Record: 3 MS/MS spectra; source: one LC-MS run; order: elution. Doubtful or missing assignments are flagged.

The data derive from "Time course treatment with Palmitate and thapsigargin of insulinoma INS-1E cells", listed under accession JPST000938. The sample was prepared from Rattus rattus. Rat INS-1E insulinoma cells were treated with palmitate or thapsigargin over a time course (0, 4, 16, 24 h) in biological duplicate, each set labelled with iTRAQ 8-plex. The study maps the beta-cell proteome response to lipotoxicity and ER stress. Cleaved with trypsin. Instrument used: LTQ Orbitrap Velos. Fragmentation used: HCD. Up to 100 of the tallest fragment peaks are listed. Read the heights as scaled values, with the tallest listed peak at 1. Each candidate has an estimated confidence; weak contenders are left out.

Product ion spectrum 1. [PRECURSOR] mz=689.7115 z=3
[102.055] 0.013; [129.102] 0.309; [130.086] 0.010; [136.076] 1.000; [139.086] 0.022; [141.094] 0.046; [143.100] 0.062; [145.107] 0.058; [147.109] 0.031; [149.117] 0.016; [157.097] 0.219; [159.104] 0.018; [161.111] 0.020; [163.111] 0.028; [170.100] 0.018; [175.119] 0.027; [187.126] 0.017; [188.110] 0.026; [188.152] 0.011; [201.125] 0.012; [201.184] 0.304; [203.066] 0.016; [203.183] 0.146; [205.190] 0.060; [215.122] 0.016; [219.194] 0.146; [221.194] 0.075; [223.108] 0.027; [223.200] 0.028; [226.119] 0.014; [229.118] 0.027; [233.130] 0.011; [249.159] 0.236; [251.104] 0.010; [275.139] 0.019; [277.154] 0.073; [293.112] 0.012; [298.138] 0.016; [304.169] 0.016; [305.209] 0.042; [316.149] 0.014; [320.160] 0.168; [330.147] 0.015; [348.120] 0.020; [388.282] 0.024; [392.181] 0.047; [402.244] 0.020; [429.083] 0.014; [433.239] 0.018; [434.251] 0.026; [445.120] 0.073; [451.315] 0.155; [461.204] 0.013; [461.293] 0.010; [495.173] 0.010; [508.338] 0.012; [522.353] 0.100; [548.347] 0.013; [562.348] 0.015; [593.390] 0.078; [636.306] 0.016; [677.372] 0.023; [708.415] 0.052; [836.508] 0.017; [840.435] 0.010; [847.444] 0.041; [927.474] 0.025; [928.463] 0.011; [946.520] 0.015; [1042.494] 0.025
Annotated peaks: nothing assigned
Peptide: unidentified

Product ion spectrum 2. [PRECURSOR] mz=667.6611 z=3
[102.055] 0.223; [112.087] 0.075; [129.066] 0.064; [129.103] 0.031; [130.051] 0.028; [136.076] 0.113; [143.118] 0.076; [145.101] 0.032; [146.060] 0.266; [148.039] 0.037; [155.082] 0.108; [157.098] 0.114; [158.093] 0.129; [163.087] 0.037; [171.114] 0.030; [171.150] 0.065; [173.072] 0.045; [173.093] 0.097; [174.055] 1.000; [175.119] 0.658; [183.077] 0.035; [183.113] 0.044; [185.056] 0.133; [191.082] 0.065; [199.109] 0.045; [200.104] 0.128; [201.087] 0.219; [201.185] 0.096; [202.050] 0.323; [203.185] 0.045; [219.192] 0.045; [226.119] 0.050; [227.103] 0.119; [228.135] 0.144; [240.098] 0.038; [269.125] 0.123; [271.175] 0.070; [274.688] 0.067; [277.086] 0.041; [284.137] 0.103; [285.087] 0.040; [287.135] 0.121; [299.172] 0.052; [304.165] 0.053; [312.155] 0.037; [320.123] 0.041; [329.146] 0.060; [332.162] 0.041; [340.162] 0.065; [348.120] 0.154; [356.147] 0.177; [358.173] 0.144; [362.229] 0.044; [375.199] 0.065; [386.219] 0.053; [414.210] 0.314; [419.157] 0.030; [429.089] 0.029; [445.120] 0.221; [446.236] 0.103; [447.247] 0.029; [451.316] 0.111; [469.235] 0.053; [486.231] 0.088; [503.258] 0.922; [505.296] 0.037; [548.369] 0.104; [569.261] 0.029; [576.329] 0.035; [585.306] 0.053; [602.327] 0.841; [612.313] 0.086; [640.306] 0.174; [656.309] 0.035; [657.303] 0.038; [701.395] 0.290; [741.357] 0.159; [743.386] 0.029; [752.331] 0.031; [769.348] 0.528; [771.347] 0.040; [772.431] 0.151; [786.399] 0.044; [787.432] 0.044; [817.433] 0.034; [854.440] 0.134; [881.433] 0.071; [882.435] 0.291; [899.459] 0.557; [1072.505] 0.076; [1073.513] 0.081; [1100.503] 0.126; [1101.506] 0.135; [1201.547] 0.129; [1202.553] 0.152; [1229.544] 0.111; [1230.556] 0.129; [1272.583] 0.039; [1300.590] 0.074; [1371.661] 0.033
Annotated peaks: nothing assigned
Peptide: no peptide assigned

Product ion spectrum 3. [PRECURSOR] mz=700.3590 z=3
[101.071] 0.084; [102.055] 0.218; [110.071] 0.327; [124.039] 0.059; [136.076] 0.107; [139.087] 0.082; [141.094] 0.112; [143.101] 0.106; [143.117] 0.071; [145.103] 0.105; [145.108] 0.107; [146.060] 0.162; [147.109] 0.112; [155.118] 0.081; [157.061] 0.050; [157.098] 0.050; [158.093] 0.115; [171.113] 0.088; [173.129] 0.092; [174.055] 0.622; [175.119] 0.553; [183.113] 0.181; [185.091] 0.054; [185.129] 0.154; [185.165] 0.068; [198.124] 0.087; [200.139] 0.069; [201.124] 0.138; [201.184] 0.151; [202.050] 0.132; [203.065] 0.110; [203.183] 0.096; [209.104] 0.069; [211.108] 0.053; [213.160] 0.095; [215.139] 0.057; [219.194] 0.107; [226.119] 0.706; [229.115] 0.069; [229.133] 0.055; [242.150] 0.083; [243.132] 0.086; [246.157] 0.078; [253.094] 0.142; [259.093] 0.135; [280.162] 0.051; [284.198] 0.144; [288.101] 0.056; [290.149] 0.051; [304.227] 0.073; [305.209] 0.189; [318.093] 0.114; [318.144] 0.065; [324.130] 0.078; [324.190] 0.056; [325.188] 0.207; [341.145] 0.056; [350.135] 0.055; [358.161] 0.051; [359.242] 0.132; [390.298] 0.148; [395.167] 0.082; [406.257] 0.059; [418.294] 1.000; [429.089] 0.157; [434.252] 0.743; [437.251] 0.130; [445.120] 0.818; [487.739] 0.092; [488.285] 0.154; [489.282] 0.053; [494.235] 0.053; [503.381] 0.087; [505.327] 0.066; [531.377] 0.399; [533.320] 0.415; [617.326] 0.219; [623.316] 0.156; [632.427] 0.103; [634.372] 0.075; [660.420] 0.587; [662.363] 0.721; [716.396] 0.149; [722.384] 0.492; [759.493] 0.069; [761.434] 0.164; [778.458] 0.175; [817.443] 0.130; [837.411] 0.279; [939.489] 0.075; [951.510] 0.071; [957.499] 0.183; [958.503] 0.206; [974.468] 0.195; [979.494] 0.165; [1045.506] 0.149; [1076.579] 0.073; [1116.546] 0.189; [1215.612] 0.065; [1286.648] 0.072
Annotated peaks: nothing assigned
Peptide: no peptide assigned